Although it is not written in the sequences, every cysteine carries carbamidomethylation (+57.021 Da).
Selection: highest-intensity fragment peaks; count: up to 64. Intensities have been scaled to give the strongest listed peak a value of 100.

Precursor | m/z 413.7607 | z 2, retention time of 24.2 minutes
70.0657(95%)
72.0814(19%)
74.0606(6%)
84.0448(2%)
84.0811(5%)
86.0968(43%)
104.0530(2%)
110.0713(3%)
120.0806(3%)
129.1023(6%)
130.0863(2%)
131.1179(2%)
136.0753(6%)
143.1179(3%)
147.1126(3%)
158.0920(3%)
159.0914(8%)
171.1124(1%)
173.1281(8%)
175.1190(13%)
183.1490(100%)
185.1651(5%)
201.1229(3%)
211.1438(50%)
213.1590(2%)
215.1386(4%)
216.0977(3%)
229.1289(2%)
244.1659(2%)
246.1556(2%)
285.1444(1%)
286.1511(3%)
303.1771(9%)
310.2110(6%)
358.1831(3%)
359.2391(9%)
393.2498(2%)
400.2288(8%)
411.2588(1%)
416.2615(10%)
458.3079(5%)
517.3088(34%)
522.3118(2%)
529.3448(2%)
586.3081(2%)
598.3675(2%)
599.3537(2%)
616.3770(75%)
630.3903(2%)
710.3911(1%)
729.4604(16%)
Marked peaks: 175.1190 is y1 | 246.1556 is y2 | 303.1771 is y3 | 416.2615 is y4 | 517.3088 is y5 | 616.3770 is y6 | 729.4604 is y7 | 211.1438 is b2 | 310.2110 is b3 | 411.2588 is b4 | 158.0920 is y1-NH3 | 229.1289 is y2-NH3 | 286.1511 is y3-NH3 | 598.3675 is y6-H2O | 599.3537 is y6-NH3 | 393.2498 is b4-H2O | 183.1490 is a2 | 143.1179 is int. LG-CO | 171.1124 is int. LG | 173.1281 is int. VT-CO | 185.1651 is int. IV-CO | 201.1229 is int. VT | 213.1590 is int. IV | 215.1386 is int. TL | 70.0657 is P immonium | 72.0814 is V immonium | 74.0606 is T immonium | 86.0968 is L/I immonium
Match: PIVTLGAR [0.90]
Modifications: none
Elemental formula: C37H67N11O10
Monoisotopic mass: 825.5072 Da
Precursor mass error: -0.5 ppm
Bonds covered: 7 of 7
Neutral mass: 825.507 Da

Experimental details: The biological material was derived from Nezara viridula. Salivary glands from four mature females dissected, crushed and sonicated in extraction buffer; reduced, alkylated, cleaned up with a 2D Clean-Up Kit, digested in solution with trypsin; LC-MS/MS on Q Exactive Plus, positive ion mode. Sample details: material: salivary glands; sex and stage: mature female; extract: soluble protein extract, trypsin digest. Proteolysis: trypsin. Mass spectrometer: Q Exactive Plus.